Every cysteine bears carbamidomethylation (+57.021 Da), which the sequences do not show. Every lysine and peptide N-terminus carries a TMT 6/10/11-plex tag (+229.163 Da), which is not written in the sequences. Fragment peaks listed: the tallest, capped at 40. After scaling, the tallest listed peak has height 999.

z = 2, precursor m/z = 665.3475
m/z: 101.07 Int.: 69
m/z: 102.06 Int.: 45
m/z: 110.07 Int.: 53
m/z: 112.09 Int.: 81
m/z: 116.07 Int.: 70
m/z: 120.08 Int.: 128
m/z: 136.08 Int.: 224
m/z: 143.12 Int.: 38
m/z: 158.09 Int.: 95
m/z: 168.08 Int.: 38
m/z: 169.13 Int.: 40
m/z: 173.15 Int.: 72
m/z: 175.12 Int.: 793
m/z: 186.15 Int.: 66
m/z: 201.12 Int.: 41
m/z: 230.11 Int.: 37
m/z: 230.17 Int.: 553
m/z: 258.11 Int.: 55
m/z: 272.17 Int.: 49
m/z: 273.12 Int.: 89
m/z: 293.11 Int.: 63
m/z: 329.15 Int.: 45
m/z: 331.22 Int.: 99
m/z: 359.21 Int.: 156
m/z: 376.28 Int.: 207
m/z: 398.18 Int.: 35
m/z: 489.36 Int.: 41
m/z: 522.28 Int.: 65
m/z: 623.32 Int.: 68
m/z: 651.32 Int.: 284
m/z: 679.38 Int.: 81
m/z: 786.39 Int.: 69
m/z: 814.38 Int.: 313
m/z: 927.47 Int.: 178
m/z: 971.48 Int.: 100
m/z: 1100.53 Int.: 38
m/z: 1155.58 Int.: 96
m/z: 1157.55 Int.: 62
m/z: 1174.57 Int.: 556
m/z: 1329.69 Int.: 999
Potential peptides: {"EYEYLLDR": "99%"}
PTMs: only the fixed ones | Error: -0.8 ppm | Bond coverage: 6 of 7 | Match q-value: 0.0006 | Protein: Ornithine carbamoyltransferase (argF, Q0K783) | Protein positions: 19-26 | Protein's organism: Cupriavidus necator
Interpreted peaks: immonium E 102.06, immonium R-NH3 112.09, immonium Y 136.08, y(1)-NH3 158.09, y(1) 175.12, cleaved tag 230.17, y(2)-NH3 273.12, int(YE) 293.11, a(1) 331.22, b(1) 359.21, b(2) 522.28, a(3) 623.32, b(3) 651.32, y(5) 679.38, a(4) 786.39, b(4) 814.38, b(5) 927.47, y(7) 971.48, b(7) 1155.58, prec 1329.69

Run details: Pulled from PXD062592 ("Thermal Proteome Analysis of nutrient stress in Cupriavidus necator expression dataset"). The origin of the sample is Cupriavidus necator H16. Recorded for this sample: strain: H16; material: cells. Protease for the digest: trypsin. For these measurements the instrument was Q Exactive. Charge deconvolution was applied to those fragments whose charge was readable.